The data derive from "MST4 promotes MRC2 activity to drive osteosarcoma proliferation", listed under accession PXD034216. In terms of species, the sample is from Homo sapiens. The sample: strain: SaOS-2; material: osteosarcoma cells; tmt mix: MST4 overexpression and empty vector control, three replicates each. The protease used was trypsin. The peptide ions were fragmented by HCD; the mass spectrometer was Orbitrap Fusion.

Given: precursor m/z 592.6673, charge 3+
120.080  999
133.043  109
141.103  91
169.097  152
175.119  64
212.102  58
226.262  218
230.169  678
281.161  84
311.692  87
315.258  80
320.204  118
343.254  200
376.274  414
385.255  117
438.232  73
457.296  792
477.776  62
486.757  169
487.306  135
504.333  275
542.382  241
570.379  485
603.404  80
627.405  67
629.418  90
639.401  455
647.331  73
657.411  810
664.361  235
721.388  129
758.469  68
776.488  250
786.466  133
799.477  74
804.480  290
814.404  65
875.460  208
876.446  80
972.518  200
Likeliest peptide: (+229.16)-LNISFPAT(-18.01)GC(+57.02)QK(+229.16)
Conf.: 85%
Modified residues: a TMT 6/10/11-plex tag on the N-terminus, dehydration on T8, carbamidomethylation on C10 and a TMT 6/10/11-plex tag on K12
Matched intensity: 87%
Protein: Small ribosomal subunit protein eS6 (RPS6, P62753)
Residues: 3-14
Measured neutral mass: 1774.980 Da
Peak identities: 376.274 y1, 504.333 y2, 664.361 y3, 721.388 y4, 875.460 y6, 438.232 y6 2+, 972.518 y7, 486.757 y7 2+, 343.254 b1, 457.296 b2, 570.379 b3, 657.411 b4, 804.480 b5, 487.306 y2-NH3, 647.331 y3-NH3, 639.401 b4-H2O, 786.466 b5-H2O, 315.258 a1, 542.382 a3, 629.418 a4, 776.488 a5, 141.103 internal PA-CO, 169.097 internal PA, 212.102 internal AT(-18.01)G, 120.080 immonium F, 133.043 immonium C(cam), 230.169 cleaved tag